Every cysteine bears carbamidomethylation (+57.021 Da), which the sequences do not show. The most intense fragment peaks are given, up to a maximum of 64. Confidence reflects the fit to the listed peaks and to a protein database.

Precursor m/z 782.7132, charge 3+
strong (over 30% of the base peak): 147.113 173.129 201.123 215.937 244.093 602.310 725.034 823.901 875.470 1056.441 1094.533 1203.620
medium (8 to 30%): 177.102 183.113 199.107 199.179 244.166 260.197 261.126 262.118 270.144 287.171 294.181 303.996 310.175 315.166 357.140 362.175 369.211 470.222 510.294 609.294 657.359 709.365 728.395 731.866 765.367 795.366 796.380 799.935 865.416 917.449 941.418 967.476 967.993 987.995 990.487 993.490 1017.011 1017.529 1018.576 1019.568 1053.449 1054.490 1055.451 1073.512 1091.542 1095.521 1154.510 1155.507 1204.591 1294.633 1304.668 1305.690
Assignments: 147.113 [y1 +K], 310.175 [y2 +Y], 510.294 [y4 +SL], 657.359 [y5 +F], 728.395 [y6 +A], 875.470 [y7 +F], 990.487 [y8 +D], 1091.542 [y9 +T], 1073.512 [y20^2], 201.123 [b2 +VT], 967.476 [b10], 183.113 [b2-H2O], 270.144 [b3-H2O], 369.211 [b4-H2O], 173.129 [a2]
Peptide candidates:
  VTSVDGHSLASSNTDFAFSLYK [90%]
Monoisotopic mass: 2345.1176 Da
Error: +0.1 ppm
Share of listed intensity explained: 25%
Bonds covered: 10 of 21
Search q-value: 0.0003
Protein's organism: Bos taurus
Observed mass: 2345.118 Da
Residues whose order the peaks leave open: V1-T2, S3-A10, S11-N13, S19-L20

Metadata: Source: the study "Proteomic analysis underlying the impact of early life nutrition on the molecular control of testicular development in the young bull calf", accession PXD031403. The specimen is from Bos taurus. Sample conditions: material: testes parenchyma. The peptides result from digestion with trypsin. The mass spectrometer used was Q Exactive, with HCD as the fragmentation method.